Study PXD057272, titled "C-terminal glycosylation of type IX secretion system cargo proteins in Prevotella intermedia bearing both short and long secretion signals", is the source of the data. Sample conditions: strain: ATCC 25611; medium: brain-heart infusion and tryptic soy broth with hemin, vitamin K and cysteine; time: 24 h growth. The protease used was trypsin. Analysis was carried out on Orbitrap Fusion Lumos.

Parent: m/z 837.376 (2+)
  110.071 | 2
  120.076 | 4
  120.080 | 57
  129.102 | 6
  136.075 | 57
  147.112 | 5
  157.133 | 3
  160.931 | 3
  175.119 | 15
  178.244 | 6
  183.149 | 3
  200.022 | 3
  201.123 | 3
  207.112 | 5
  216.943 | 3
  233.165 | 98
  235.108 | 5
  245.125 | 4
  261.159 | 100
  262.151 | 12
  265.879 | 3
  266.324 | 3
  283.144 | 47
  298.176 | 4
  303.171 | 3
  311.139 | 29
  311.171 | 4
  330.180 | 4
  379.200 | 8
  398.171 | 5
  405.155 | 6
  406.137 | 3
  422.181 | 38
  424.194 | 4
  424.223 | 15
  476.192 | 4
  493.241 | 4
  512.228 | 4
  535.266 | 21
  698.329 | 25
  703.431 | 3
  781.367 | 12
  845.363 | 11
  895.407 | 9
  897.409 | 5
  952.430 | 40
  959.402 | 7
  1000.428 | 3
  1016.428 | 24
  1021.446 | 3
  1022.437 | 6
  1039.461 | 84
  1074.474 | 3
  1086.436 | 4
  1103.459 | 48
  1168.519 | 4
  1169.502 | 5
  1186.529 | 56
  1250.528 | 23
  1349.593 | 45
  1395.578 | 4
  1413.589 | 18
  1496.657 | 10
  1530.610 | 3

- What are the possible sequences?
  IFYFSGNM[+15.9949]YLC[+57.0215]SR
Estimated confidence: almost certain

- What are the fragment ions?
  175.119: y1; 262.151: y2; 422.181: y3; 535.266: y4; 698.329: y5; 845.363: y6; 959.402: y7; 1016.428: y8; 1103.459: y9; 1250.528: y10; 1413.589: y11; 261.159: b2; 424.223: b3; 245.125: y2-NH3; 405.155: y3-NH3; 781.367: y6-CH4SO; 895.407: y7-CH4SO; 952.430: y8-CH4SO; 1039.461: y9-CH4SO; 1086.436: y9-NH3; 1186.529: y10-CH4SO; 1349.593: y11-CH4SO; 1496.657: y12-CH4SO; 1395.578: b11-NH3; 233.165: a2; 207.112: internal FS-CO; 235.108: internal FS; 283.144: internal FY-CO; 311.139: internal FY; 398.171: internal YFS; 406.137: internal SGNM[+15.9949]; 120.080: immonium F; 136.075: immonium Y

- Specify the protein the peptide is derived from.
  Uncharacterized protein (CUC04_06410, A0A2G9IH31), residues 1077 to 1089 (shared; other genes: 1).

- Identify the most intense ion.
  The signal at m/z 261.159 corresponds to b2, namely the first 2 residues (IF), charge 1+.